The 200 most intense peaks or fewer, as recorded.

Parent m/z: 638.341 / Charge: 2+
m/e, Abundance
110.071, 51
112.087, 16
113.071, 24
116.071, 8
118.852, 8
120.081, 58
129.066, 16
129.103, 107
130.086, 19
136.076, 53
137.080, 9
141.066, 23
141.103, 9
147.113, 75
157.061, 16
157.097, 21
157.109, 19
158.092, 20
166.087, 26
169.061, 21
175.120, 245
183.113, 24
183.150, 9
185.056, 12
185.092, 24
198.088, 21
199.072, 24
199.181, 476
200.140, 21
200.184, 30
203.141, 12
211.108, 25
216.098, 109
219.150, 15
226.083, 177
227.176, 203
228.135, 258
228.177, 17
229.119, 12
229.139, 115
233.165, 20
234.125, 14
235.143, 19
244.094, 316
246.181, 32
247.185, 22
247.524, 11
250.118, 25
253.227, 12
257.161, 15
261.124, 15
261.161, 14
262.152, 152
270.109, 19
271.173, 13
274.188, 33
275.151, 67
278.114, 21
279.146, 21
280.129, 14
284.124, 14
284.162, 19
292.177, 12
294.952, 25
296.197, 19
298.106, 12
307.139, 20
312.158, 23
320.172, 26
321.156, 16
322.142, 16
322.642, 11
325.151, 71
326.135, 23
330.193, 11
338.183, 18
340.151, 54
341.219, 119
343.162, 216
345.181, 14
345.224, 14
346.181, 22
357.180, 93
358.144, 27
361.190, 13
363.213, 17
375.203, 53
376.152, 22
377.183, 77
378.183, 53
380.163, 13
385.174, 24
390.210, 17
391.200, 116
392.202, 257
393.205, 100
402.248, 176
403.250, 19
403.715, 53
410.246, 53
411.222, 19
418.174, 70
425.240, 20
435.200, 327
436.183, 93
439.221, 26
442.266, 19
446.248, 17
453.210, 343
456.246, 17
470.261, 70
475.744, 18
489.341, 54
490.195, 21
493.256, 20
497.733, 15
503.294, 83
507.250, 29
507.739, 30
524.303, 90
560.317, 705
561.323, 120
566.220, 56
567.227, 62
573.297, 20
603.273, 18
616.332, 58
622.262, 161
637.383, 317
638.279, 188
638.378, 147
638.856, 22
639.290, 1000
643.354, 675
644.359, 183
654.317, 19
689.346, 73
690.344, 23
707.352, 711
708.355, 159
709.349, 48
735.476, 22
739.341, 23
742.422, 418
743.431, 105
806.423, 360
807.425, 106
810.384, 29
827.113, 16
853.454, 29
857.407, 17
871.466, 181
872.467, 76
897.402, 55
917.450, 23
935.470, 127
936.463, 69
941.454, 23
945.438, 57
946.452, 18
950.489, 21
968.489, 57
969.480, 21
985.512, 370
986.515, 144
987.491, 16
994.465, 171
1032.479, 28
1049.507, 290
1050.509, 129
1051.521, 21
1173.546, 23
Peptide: LLNEVM[Oxidation]GTGAVR [very strong]
Calculated monoisotopic mass: 1274.6653 Da | Share of listed intensity explained: 52% | Cleavages seen: 10 of 11 | Precursor neutral mass: 1274.667 Da
Fragment matches: 112.087 [immonium R-NH3], 157.109 [y1-H2O], 158.092 [y1-NH3], 175.120 [y1], 198.088 [internal GTG-H2O], 199.181 [a2], 200.184 [a2 M+1], 216.098 [internal GTG], 227.176 [b2], 228.135 [internal GAV], 228.177 [b2 M+1], 257.161 [y2-NH3], 274.188 [y2], 325.151 [internal NEV-H2O], 341.219 [b3], 343.162 [internal NEV], 345.224 [y3], 357.180 [internal LNE], 358.144 [internal EVM[Oxidation]-H2O], 376.152 [internal EVM[Oxidation]], 402.248 [y4], 403.250 [y4 M+1], 403.715 [y8++], 442.266 [a4], 456.246 [internal LNEV], 470.261 [b4], 490.195 [internal NEVM[Oxidation]], 503.294 [y5], 560.317 [y6], 561.323 [y6 M+1], 643.354 [y7-CH4SO], 644.359 [y7-CH4SO M+1], 689.346 [y7-H2O], 690.344 [y7-H2O M+1], 707.352 [y7], 708.355 [y7 M+1], 742.422 [y8-CH4SO], 743.431 [y8-CH4SO M+1], 806.423 [y8], 807.425 [y8 M+1], 857.407 [b8-NH3], 871.466 [y9-CH4SO], 872.467 [y9-CH4SO M+1], 917.450 [y9-H2O], 935.470 [y9], 985.512 [y10-CH4SO], 986.515 [y10-CH4SO M+1], 1032.479 [y10-NH3], 1049.507 [y10], 1050.509 [y10 M+1], 1051.521 [y10 M+2]

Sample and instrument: The sample was prepared from Homo sapiens. The experiment used HCD for fragmentation.